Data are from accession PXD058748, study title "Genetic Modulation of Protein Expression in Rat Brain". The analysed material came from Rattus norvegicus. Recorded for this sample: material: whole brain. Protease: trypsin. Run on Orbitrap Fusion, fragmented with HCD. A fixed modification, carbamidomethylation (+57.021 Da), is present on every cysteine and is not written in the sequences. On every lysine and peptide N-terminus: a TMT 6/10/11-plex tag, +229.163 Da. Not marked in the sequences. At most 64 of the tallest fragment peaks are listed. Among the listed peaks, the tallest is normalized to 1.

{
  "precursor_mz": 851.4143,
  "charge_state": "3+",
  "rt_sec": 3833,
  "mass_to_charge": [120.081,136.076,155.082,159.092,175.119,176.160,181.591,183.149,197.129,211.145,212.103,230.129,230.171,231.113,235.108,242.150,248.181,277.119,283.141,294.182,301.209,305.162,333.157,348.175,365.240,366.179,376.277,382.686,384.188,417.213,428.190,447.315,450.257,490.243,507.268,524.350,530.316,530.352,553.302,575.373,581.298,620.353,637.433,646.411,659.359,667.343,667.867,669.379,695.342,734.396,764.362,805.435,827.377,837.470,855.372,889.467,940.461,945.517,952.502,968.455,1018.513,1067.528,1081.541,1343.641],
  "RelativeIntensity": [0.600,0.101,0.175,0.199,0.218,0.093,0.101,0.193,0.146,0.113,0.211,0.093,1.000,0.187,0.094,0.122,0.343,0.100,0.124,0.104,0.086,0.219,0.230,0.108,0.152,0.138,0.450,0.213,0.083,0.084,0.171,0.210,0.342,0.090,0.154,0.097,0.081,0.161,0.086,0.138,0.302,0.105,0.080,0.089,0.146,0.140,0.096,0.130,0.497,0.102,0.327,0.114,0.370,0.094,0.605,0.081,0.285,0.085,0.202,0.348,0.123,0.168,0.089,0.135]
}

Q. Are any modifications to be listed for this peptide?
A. No, there is none to report.

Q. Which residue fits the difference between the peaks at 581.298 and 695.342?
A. Gap of 114.044 observed, consistent with residue mass 114.043 for asparagine (N).

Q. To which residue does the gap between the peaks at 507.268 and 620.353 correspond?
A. Here the gap is 113.085, a match for leucine or isoleucine (L/I) with its residue mass of 113.084.

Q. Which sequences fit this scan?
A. YGMNCLIQFEDFANLNAFR 99%

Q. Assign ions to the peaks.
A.
- 230.171: whole tag
- 855.372: b(5)
- 120.081: Imm-F
- 695.342: b(4)
- 827.377: a(5)
- 968.455: b(6)
- 450.257: b(2)
- 581.298: b(3)
- 940.461: a(6)
- 333.157: int FAN
- 305.162: y(2)-17
- 175.119: y(1)
- 952.502: y(8)
- 1067.528: y(9)
- 507.268: y(4)
- 365.240: a(1)
- 667.343: a(4)
- 1343.641: y(11)
- 805.435: y(7)
- 620.353: y(5)
- 734.396: y(6)
- 136.076: Imm-Y
- 490.243: y(4)-17
- 1081.541: b(7)
- 553.302: a(3)